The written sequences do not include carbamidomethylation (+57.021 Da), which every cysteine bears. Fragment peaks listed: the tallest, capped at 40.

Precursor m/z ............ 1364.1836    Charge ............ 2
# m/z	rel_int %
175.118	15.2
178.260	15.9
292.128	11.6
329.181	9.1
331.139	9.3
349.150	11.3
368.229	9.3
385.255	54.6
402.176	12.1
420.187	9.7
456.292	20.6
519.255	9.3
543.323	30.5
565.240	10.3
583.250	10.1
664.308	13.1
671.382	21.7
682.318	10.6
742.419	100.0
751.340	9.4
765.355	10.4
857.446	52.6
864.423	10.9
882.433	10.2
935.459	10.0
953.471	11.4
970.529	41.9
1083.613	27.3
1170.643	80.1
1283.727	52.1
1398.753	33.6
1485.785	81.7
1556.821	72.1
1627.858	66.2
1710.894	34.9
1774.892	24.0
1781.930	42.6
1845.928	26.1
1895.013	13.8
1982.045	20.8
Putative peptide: VAGTW(kyn)YSLAM(ox)AASDISLLDAQSAPLR (prob. 90%)
Mods: oxidation to kynurenine on W5 and oxidation on M10
Chemical formula: C119H191N31O40S
Calculated mass: 2726.3585 Da
Observed mass: 2726.353 Da
Labelled peaks: y1 at 175.118 | y3 at 385.255 | y4 at 456.292 | y5 at 543.323 | y6 at 671.382 | y7 at 742.419 | y8 at 857.446 | y9 at 970.529 | y10 at 1083.613 | y11 at 1170.643 | y12 at 1283.727 | y13 at 1398.753 | y14 at 1485.785 | y15 at 1556.821 | y16 at 1627.858 | y17 at 1774.892 | y18 at 1845.928 | b4 at 329.181 | b5 at 519.255 | b6 at 682.318 | b8 at 882.433 | b9 at 953.471 | y3-NH3 at 368.229 | y17-CH4SO at 1710.894 | y18-CH4SO at 1781.930 | y19-CH4SO at 1895.013 | y20-CH4SO at 1982.045 | b6-H2O at 664.308 | b7-H2O at 751.340 | b8-H2O at 864.423 | b9-H2O at 935.459 | int. TW(kyn) at 292.128 | int. GTW(kyn)-H2O at 331.139 | int. GTW(kyn) at 349.150 | int. AGTW(kyn) at 420.187

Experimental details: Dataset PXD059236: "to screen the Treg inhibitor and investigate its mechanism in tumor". Source organism: Homo sapiens. Conditions of this sample: strain: HEK293T expressing RUNX1-Clu-Myc; genotype: overexpression of RUNX1-Clu-Myc; treatment: MG132 then Lanatoside C; dose: MG132 5 µM; time: MG132 1 h, then Lanatoside C 6 h. Enzymatic digestion was performed using trypsin. Instrument and fragmentation method: Orbitrap Fusion Lumos, HCD.